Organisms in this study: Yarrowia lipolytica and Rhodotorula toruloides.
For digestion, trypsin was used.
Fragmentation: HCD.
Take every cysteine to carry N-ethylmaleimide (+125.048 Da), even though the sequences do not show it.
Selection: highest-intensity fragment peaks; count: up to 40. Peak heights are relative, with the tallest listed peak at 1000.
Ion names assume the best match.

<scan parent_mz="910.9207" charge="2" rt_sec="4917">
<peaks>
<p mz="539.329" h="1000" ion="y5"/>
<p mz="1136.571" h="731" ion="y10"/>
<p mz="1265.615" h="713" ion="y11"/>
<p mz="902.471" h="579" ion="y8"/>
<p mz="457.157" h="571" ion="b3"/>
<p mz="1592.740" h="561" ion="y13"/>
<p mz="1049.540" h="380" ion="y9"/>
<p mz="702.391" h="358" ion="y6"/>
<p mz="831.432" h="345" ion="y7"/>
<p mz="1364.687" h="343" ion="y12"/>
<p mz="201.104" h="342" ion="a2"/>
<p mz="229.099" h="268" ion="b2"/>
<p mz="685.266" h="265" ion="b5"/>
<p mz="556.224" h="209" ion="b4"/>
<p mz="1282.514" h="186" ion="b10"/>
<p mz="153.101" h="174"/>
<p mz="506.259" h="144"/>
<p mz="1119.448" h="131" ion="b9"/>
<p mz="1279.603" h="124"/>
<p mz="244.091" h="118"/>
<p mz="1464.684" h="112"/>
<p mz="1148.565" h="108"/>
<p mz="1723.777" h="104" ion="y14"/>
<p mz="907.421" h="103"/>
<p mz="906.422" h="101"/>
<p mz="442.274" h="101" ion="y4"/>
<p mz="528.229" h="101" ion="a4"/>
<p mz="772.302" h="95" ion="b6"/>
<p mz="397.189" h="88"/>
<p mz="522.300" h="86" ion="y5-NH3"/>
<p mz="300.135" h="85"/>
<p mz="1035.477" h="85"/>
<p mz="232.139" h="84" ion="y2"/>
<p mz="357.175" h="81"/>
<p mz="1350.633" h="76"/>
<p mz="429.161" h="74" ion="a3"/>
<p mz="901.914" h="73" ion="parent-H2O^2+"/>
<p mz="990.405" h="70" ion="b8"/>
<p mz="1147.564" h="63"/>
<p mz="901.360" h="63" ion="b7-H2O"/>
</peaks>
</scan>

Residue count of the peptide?
15 residues long.

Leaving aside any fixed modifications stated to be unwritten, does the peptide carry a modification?
None.

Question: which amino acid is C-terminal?
R, arginine.

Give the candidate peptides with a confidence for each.
PMCVESFAEYPPLGR
ID confidence: almost certain

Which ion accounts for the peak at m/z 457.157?
m/z 457.157 is b3: the first 3 residues (PMC), charge 1+.